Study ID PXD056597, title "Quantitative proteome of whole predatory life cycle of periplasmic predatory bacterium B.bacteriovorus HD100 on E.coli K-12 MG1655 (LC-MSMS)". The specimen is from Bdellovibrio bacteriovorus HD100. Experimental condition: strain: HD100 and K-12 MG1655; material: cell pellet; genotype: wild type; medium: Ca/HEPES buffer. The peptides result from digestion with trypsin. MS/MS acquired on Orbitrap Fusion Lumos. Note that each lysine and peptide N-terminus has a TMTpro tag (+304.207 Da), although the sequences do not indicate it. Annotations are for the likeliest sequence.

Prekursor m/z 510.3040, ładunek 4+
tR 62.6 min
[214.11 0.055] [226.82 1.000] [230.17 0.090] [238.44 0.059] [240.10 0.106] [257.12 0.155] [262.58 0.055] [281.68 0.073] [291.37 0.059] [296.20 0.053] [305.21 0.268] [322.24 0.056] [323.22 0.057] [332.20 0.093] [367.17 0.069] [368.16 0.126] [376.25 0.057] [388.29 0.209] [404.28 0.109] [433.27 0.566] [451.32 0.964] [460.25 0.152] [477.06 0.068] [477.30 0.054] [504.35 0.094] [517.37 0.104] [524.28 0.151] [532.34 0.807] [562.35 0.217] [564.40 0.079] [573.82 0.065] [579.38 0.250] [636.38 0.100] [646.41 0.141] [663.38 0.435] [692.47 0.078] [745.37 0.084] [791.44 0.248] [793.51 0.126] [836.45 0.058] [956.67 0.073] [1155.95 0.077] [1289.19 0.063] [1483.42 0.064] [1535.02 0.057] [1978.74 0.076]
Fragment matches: 451.32 y1 +K, 579.38 y2 +Q, 793.51 y4 +TL, 433.27 b1 +Q, 532.34 b2 +V, 663.38 b3 +M, 791.44 b4 +Q, 562.35 y2-NH3, 281.68 y2-NH3^2, 504.35 a2, 257.12 internal QQ, 305.21 whole tag
ID: QVMQQQVVTLQK (almost certain)
Modified residues: only the fixed ones; Elemental formula: C77[13C]14H158N20[15N]4O25S; Calculated monoisotopic mass: 2037.1902 Da; Mass error: -1.6 ppm; Explained intensity: 53%; Backbone bonds with an ion: 7 of 11; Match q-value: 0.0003